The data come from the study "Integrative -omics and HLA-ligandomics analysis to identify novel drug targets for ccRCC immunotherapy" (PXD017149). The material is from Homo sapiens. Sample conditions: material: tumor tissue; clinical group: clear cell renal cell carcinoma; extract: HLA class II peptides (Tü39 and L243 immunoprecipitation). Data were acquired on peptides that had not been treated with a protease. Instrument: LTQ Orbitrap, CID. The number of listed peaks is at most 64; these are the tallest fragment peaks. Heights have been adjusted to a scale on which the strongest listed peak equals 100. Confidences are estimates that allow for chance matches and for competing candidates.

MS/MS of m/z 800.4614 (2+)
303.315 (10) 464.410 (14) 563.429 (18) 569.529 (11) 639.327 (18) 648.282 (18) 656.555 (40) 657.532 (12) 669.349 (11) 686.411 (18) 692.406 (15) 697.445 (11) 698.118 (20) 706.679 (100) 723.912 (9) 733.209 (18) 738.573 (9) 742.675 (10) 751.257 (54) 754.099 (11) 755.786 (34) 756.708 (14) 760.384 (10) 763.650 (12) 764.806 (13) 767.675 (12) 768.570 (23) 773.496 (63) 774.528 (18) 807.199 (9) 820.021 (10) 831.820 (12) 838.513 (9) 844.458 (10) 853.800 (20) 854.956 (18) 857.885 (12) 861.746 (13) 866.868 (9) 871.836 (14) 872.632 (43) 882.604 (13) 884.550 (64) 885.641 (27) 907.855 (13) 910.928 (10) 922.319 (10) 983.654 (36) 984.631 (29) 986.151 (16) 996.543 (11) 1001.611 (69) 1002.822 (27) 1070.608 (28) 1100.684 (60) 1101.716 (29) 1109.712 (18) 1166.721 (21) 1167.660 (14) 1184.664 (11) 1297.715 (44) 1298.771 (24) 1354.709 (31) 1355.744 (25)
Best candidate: STPTLVEVSRNLGKV
Reliability: 0.99
Precursor mass error: +5.7 ppm | Bond coverage: 8 of 14 | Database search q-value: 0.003 | Protein: Albumin (ALB, P02768)
Peak assignments: 669.35: b13-17^2, 686.41: y6, 697.45: y13-18^2, 773.50: y7, 1001.61: y9, 1070.61: b10, 1100.68: y10, 1167.66: b11-17, 1184.66: b11, 1297.72: b12, 1354.71: b13